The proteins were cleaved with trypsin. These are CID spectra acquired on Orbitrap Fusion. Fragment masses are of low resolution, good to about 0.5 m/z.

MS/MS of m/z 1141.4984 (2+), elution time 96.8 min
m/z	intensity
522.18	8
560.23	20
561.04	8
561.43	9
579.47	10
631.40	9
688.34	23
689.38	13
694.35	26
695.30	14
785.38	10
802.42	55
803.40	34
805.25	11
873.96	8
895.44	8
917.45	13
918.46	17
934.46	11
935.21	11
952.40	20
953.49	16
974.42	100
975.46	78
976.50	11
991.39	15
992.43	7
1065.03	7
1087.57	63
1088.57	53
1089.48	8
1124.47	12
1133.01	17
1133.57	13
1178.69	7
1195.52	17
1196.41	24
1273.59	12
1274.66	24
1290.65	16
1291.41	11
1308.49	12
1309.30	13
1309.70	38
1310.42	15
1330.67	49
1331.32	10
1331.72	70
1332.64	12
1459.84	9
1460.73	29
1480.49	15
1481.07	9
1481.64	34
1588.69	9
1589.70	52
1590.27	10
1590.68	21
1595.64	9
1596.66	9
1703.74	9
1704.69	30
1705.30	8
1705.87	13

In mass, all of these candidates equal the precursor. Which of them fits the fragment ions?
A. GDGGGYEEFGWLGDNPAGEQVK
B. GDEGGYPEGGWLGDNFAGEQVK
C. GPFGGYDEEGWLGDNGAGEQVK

Option C, GPFGGYDEEGWLGDNGAGEQVK. The b and y ions that match come to 2 for A, 7 for B and 19 for C.

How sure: confident, 99%
Explained peaks:
560.23 → y5
561.04 → y5 iso1
631.40 → y6
688.34 → y7
689.38 → y7 iso1
694.35 → b7
695.30 → b7 iso1
785.38 → y8-17
802.42 → y8
803.40 → y8 iso1
805.25 → b8-18
917.45 → y9
952.40 → b9
974.42 → y10
975.46 → y10 iso1
991.39 → b10-18
1087.57 → y11
1088.57 → y11 iso1
1195.52 → b11
1273.59 → y12
1290.65 → b12-18
1308.49 → b12
1330.67 → y13
1459.84 → y14
1480.49 → b14
1588.69 → y15
1703.74 → y16
1704.69 → b17-18